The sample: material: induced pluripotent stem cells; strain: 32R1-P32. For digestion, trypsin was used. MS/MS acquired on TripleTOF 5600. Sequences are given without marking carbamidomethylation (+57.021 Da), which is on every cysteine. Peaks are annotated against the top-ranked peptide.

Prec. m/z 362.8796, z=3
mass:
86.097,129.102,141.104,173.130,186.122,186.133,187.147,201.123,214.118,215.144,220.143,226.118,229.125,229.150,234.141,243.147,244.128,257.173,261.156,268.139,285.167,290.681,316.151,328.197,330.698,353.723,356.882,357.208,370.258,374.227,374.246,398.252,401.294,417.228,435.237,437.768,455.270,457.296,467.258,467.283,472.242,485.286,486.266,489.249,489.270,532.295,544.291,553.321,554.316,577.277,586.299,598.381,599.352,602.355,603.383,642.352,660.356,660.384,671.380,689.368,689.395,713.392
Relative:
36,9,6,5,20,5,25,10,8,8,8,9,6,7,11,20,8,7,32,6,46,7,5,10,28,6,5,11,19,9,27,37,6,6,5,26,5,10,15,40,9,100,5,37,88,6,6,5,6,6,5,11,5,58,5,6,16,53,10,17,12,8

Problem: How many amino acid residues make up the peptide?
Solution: Its length is 9 residues.

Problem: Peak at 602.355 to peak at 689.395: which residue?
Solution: gap=87.040; residue=serine (S); residue mass=87.032

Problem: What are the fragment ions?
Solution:
261.156  y2 +NK
374.246  y3 +I
489.270  y4 +D
602.355  y5 +L
689.395  y6 +S
285.167  b2 +RQ
398.252  b3 +L
485.286  b4 +S
243.147  b4^2
598.381  b5 +L
713.392  b6 +D
357.208  b6^2
129.102  y1-H2O
244.128  y2-NH3
472.242  y4-NH3
671.380  y6-H2O
268.139  b2-NH3
467.283  b4-H2O
234.141  b4-H2O^2
290.681  b5-H2O^2
257.173  a2
370.258  a3
356.882  prec-H2O^3
173.130  LS-CO internal
201.123  LS internal
316.151  SLD internal
86.097  immonium L/I

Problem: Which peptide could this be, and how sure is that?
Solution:
  RQLSLDINK: confident

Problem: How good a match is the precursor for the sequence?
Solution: Calculated m/z 362.8804 implies an error of -2.1 ppm.

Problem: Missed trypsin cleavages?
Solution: Missed cleavage count: 1; located after R1.